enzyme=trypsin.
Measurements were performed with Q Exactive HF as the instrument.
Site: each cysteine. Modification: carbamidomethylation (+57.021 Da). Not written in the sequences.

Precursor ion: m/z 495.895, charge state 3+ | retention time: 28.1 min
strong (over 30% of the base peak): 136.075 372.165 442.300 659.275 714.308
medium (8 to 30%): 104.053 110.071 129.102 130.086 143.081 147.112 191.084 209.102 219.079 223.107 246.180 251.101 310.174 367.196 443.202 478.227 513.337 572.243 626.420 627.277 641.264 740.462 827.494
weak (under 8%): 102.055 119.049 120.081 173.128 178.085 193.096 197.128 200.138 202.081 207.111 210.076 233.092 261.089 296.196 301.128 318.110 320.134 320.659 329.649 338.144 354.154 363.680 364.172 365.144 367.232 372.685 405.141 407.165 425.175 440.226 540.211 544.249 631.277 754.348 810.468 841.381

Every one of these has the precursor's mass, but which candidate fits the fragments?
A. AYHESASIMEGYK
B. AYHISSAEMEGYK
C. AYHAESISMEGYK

C (AYHAESISMEGYK).

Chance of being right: 0.99
Peak assignments: 136.075 (immonium Y), 714.308 (y6+), 659.275 (b6+), 372.165 (b3+), 367.196 (y3+), 147.112 (y1+), 641.264 (b6-H2O+), 129.102 (y1-H2O+), 627.277 (y5+), 478.227 (y4-H2O+), 110.071 (immonium H), 572.243 (b5+), 191.084 (int. SM-CO), 130.086 (y1-NH3+), 443.202 (b4+), 104.053 (immonium M), 310.174 (y2+), 209.102 (int. HA), 219.079 (int. SM), 425.175 (int. HAES), 354.154 (b3-H2O+), 754.348 (b7-H2O+), 405.141 (int. SMEG), 207.111 (a2+), 301.128 (int. YH), 631.277 (a6+), 318.110 (int. MEG), 102.055 (immonium E), 233.092 (int. ME-CO), 338.144 (int. HAE), 261.089 (int. ME), 841.381 (b8-H2O+), 320.134 (int. HAE-H2O), 544.249 (a5+)